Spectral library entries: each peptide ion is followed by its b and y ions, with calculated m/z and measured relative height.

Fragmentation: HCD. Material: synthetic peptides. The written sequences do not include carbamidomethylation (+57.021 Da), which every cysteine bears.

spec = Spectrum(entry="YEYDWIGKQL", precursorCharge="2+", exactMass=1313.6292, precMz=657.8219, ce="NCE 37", msms={132.10: (145, "y1+"), 260.16: (327, "y2+"), 293.11: (1000, "b2+"), 388.26: (194, "y3+"), 445.28: (526, "y4+"), 456.18: (46, "b3+"), 558.36: (158, "y5+"), 571.20: (99, "b4+"), 744.44: (97, "y6+"), 859.47: (29, "y7+"), 1022.53: (33, "y8+")})

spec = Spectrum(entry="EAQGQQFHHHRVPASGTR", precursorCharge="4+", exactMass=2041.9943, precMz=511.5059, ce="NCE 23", msms={201.09: (31, "b2+"), 329.15: (15, "b3+"), 373.20: (4, "y10+++"), 418.89: (27, "y11+++"), 420.22: (5, "y4+"), 422.24: (4, "y8++"), 467.91: (52, "y12+++"), 490.77: (23, "y9++"), 510.60: (138, "y13+++"), 553.29: (63, "y14+++"), 559.30: (24, "y10++"), 572.29: (1000, "y15+++"), 588.31: (12, "y6+"), 614.98: (246, "y16+++"), 627.83: (9, "y11++"), 638.66: (42, "y17+++"), 765.40: (10, "y13++")})

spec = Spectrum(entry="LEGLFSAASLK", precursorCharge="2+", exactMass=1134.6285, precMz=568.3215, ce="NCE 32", msms={147.11: (71, "y1+"), 243.13: (487, "b2+"), 260.20: (61, "y2+"), 300.16: (336, "b3+"), 347.23: (160, "y3+"), 362.21: (19, "y7++"), 413.24: (29, "b4+"), 418.27: (103, "y4+"), 489.30: (125, "y5+"), 560.31: (8, "b5+"), 576.34: (333, "y6+"), 723.40: (605, "y7+"), 836.49: (80, "y8+"), 893.51: (1000, "y9+"), 1022.55: (237, "y10+")})

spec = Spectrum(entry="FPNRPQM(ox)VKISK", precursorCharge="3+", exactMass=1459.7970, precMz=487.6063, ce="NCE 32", msms={147.11: (231, "y1+"), 234.14: (136, "y2+"), 245.13: (42, "b2+"), 347.23: (86, "y3+"), 608.85: (427, "y10++"), 614.34: (117, "b10++"), 657.37: (1000, "y11++")})

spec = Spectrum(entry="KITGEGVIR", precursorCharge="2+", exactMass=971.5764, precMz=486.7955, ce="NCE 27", msms={175.12: (53, "y1+"), 242.19: (117, "b2+"), 288.20: (10, "y2+"), 315.68: (1, "y6++"), 343.23: (30, "b3+"), 366.21: (8, "y7++"), 387.27: (4, "y3+"), 400.26: (5, "b4+"), 422.75: (10, "y8++"), 444.29: (86, "y4+"), 529.30: (17, "b5+"), 573.34: (27, "y5+"), 586.32: (2, "b6+"), 630.36: (161, "y6+"), 685.39: (13, "b7+"), 731.40: (1000, "y7+"), 798.47: (15, "b8+"), 844.49: (318, "y8+")})

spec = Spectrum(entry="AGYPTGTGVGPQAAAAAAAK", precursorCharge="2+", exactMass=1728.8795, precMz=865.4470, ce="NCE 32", msms={147.11: (207, "y1+"), 218.15: (235, "y2+"), 289.19: (166, "y3+"), 360.22: (128, "y4+"), 431.26: (111, "y5+"), 502.30: (144, "y6+"), 573.34: (218, "y7+"), 644.37: (135, "y8+"), 719.89: (913, "y17++"), 801.42: (251, "y18++"), 804.39: (76, "b9+"), 869.48: (325, "y10+"), 926.51: (1000, "y11+"), 1025.57: (187, "y12+"), 1082.60: (370, "y13+"), 1183.64: (123, "y14+"), 1240.66: (205, "y15+"), 1341.71: (175, "y16+"), 1438.76: (122, "y17+")})